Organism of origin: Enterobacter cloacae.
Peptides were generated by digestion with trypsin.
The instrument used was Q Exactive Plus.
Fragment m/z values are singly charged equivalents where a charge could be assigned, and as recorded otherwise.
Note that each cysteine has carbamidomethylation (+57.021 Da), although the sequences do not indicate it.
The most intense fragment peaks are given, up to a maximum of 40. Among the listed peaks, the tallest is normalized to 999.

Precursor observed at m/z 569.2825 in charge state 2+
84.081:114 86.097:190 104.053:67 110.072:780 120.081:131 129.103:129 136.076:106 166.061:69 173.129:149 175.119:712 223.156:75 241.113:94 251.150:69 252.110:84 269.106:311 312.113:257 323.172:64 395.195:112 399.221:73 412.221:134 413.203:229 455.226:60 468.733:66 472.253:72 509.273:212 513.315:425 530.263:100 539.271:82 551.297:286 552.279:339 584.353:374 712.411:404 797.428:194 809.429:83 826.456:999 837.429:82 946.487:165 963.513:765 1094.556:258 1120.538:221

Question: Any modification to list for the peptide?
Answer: Yes, as follows: carbamylation on the N-terminus.

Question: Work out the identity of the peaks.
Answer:
immonium L/I	86.097
immonium M	104.053
immonium H	110.072
y1	175.119
int HN	252.110
b2	312.113
y4	513.315
y5	584.353
y6	712.411
y7-NH3	809.429
y7	826.456
y8-NH3	946.487
y8	963.513

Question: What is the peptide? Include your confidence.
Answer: [Carbamyl]-MHNQAPIQR
Confidence: high, 90%